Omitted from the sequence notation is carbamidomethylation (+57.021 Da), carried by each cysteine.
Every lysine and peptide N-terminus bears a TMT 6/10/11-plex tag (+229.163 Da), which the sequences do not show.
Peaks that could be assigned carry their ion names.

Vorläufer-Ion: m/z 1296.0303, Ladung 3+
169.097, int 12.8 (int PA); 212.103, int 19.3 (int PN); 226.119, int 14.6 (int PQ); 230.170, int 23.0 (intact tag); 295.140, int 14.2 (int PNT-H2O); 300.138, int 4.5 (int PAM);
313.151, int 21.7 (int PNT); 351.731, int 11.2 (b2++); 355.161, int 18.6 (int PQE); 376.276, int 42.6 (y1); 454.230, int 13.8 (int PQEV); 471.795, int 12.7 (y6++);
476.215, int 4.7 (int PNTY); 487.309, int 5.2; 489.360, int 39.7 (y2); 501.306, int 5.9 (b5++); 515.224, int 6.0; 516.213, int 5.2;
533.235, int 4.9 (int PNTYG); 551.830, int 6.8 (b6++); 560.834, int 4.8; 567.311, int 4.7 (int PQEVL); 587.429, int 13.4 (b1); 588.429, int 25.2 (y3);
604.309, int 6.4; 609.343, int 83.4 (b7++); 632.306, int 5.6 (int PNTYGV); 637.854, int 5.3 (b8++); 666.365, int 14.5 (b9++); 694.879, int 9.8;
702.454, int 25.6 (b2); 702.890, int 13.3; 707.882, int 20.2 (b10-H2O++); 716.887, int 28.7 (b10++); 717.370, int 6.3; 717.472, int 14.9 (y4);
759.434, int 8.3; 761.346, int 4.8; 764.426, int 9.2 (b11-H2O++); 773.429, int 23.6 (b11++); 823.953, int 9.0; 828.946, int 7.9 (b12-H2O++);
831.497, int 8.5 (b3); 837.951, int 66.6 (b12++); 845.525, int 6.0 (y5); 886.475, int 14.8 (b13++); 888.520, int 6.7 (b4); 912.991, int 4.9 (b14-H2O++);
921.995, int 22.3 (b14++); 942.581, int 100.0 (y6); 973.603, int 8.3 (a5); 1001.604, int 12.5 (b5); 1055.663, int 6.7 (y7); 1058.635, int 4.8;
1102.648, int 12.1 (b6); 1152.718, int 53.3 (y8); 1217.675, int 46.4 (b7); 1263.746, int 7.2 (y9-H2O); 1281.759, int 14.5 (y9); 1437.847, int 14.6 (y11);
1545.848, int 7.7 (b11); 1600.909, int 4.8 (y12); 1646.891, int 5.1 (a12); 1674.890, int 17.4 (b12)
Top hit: KDEGLTN(+0.98)GGTLEPAMPNTYGVEPLPQEVLK (prob. 99%)
Mods: deamidation on N7 | Formula: C164[13C]12H284N37[15N]3O55S | Theoretical neutral mass: 3885.0690 Da | Error: +0.0 ppm | Intensity explained: 92% | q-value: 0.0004 | Source protein: DNA replication licensing factor MCM2 (Mcm2, P97310) | Location: 692-721 | Taxon: Mus musculus | Measured neutral mass: 3885.069 Da

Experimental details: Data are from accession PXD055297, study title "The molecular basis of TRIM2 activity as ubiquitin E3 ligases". The study covers Homo sapiens and Mus musculus. Proteins were proteolysed with trypsin. Tandem mass spectra were obtained by HCD.